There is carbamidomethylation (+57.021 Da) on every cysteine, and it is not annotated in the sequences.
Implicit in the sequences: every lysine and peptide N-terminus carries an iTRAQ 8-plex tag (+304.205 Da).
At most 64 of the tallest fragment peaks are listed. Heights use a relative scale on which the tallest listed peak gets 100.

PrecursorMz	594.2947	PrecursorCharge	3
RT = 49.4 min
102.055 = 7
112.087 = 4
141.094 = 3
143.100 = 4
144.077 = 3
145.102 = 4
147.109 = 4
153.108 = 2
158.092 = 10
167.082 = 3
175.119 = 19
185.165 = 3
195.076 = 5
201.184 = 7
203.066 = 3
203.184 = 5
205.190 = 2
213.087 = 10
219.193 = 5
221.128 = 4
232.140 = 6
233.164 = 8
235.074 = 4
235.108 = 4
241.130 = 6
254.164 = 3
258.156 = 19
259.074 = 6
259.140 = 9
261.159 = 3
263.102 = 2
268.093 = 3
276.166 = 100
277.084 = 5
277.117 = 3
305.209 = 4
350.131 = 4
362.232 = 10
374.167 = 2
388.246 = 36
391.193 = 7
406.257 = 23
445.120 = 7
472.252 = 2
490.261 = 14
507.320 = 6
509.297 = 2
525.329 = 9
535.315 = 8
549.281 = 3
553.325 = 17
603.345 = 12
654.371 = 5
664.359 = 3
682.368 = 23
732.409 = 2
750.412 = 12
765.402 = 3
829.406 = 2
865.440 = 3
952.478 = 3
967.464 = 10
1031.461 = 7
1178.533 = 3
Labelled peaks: imm E (102.055); imm R-NH3 (112.087); y1-NH3 (158.092); y1 (175.119); SD internal (203.066); FI-CO internal (233.164); M[+15.9949]S internal (235.074); DF-CO internal (235.108); y2-H2O (258.156); EM[+15.9949]-H2O internal (259.074); y2-NH3 (259.140); FI internal (261.159); DF internal (263.102); y2 (276.166); EM[+15.9949] internal (277.084); FE internal (277.117); intact tag (305.209); SDF internal (350.131); y3-NH3 (374.167); y3 (391.193); b1 (406.257); y4-H2O (472.252); y4 (490.261); a2 (525.329); b2-H2O (535.315); b2 (553.325); y5 (603.345); a3 (654.371); b3-H2O (664.359); b3 (682.368); y6-H2O (732.409); y6 (750.412); b4-CH4SO (765.402); b4 (829.406); y7 (865.440); y8 (952.478); b6-CH4SO (967.464); b6 (1031.461); b7 (1178.533)
Peptide matches:
1) TFEM[+15.9949]SDFIVDTR: 0.99
Modifications: oxidation on M4
Formula: C71[13C]7H121N18[15N]O26S
Monoisotopic mass: 1779.8656 Da
Intensity explained: 73%
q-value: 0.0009
Measured neutral mass: 1779.862 Da
Order not shown by the fragments: none

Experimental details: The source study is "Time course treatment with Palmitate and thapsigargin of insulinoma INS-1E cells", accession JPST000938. Taxon: Rattus rattus. The sample: material: INS-1E insulinoma cells; strain: INS-1E. The digesting enzyme was trypsin. Instrument: LTQ Orbitrap Velos (fragmentation by HCD).